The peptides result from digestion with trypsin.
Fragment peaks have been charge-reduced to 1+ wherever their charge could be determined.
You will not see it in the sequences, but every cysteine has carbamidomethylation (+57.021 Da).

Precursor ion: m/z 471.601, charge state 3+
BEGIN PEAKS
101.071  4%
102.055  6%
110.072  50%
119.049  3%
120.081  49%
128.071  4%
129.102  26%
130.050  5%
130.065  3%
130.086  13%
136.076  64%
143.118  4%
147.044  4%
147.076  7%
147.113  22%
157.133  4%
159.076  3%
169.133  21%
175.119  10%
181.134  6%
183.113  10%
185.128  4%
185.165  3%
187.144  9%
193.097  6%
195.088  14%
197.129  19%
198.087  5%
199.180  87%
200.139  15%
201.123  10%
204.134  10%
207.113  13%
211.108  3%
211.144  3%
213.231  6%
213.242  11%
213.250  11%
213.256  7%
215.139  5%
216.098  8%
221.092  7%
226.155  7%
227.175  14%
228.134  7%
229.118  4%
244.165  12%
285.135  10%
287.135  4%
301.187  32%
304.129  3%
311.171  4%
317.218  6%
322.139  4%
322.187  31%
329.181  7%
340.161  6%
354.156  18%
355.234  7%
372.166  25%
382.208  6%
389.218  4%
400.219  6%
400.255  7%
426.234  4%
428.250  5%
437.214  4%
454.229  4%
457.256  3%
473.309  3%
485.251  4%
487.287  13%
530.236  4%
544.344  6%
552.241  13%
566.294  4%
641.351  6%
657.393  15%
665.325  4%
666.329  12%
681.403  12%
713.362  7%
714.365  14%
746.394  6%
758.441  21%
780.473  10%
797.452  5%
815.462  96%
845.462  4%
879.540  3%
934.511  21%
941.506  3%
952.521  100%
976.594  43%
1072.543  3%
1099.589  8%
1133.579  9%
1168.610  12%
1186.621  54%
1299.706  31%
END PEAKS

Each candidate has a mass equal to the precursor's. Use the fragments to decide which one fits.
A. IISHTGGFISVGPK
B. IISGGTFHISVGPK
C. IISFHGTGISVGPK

C
Compare the matched b and y ions: 9 for A, 10 for B and 13 for C.

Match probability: 0.99
Peaks accounted for: y1 (147.11) | y2 (244.17) | y3 (301.19) | y4 (400.26) | y5 (487.29) | y7 (657.39) | y8 (758.44) | y9 (815.46) | y10 (952.52) | y11 (1099.59) | y12 (1186.62) | y13 (1299.71) | b2 (227.18) | y1-H2O (129.10) | y1-NH3 (130.09) | y2-H2O (226.16) | y9-H2O (797.45) | y10-H2O (934.51) | y12-H2O (1168.61) | y13-H2O^2+ (641.35) | a2 (199.18) | GT internal (159.08) | IS-H2O internal (183.11) | HG internal (195.09) | GTG-H2O internal (198.09) | IS internal (201.12) | GTG internal (216.10) | FH internal (285.14) | GTGI internal (329.18) | SFH-H2O internal (354.16) | SFH internal (372.17) | ISFH internal (485.25) | Imm-H (110.07) | Imm-F (120.08)